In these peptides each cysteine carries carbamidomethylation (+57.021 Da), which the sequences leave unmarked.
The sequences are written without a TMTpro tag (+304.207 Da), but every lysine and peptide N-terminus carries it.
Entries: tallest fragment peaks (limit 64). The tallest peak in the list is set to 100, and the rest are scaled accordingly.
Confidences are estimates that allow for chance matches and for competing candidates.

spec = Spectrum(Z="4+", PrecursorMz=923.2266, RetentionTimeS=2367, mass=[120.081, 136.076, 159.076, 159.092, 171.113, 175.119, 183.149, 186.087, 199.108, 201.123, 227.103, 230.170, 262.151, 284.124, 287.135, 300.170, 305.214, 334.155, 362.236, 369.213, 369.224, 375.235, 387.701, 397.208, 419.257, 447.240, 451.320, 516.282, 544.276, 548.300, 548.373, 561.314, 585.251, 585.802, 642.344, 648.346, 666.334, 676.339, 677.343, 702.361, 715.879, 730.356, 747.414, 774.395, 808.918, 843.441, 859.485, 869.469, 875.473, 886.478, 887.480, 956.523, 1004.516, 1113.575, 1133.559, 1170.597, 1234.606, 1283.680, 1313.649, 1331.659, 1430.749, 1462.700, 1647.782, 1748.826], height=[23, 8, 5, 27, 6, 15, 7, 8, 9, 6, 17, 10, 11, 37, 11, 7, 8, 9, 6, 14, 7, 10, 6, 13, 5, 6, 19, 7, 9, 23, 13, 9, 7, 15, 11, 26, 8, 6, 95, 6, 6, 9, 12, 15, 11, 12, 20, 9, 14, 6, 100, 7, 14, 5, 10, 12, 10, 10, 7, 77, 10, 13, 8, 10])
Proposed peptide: GGEEPLPEGLFWLLVTGQMPTEEQVSWLSR
Confidence: 99%
Other contenders: -
Modifications: only the fixed ones
Chemical formula: C162[13C]7H258N38[15N]2O50S
Source protein: Citrate synthase, mitochondrial (Cs, Q9CZU6)
Protein positions: 110-139
Taxon: Mus musculus
Peak labels: 887.480 -> b6, 677.343 -> b4, 1331.659 -> y11, 284.124 -> PEG internal, 159.092 -> immonium W, 648.346 -> y5, 548.300 -> b3, 120.081 -> immonium F, 859.485 -> a6, 227.103 -> EP internal, 774.395 -> b5, 175.119 -> y1, 875.473 -> y7, 1004.516 -> y8, 1462.700 -> y12, 397.208 -> LPEG internal, 747.414 -> y6, 1170.597 -> b9, 262.151 -> y2, 287.135 -> TGQ internal, 1430.749 -> b11, 1133.559 -> y9, 1283.680 -> b10, 1234.606 -> y10, 1748.826 -> y15, 375.235 -> y3, 869.469 -> b6-H2O, 334.155 -> FW internal, 544.276 -> PEGLF internal, 561.314 -> y4, 199.108 -> PT internal, 730.356 -> PEGLFW internal, 666.334 -> y11^2+, 1647.782 -> y14, 305.214 -> tag ion, 186.087 -> GQ internal, 585.251 -> PTEEQ internal, 1313.649 -> y11-H2O, 300.170 -> WL internal, 201.123 -> VT internal, 362.236 -> b1, 171.113 -> GL internal, 447.240 -> LFW internal, 1113.575 -> b8, 159.076 -> TG internal, 419.257 -> b2

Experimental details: The sample is from Mus musculus. Experimental condition: strain: C57BL/6J; material: embryonic heart ventricle; time: embryonic day 15.5; multiplexed genotypes: wild type and homozygous Actn2 p.Met228Thr (6 each). The sample was digested using trypsin. Instrument: Q Exactive HF.